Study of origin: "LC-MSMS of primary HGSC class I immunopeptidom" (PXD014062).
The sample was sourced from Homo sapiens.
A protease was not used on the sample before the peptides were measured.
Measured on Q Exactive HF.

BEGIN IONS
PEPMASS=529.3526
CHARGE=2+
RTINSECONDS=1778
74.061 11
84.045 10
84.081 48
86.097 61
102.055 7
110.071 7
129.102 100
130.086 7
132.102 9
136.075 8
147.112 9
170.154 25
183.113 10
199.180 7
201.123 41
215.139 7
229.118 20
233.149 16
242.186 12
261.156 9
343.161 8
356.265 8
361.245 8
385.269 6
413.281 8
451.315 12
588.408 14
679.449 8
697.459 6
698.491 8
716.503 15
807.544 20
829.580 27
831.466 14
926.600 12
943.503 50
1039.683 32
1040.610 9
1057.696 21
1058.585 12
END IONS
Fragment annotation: 132.10 -> y1 +L; 233.15 -> y2 +T; 361.25 -> y3 +K; 588.41 -> y5 +KV; 716.50 -> y6 +K; 829.58 -> y7 +L; 229.12 -> b2 +EV; 697.46 -> b6; 413.28 -> b7^2 +K; 926.60 -> b8 +T; 215.14 -> y2-18; 698.49 -> y6-18; 679.45 -> b6-18; 807.54 -> b7-18; 102.06 -> a1; 201.12 -> a2; 1057.70 -> parent; 356.27 -> int KKV; 74.06 -> imm. T; 84.05 -> imm. E-18; 84.08 -> imm. K-17; 86.10 -> imm. L/I
Assignment: EVLKKVKTL
How sure: 0.99
PTMs: none
Mass error: -0.0 ppm
Intensity explained: 53%
Cleavages seen: 6 of 8
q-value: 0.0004
Protein match: Protein phosphatase 1 regulatory subunit 7 (PPP1R7, Q15435)
Protein positions: 95-103
Protein's organism: Homo sapiens
Residues the ladder does not order: E1-V2, K5-V6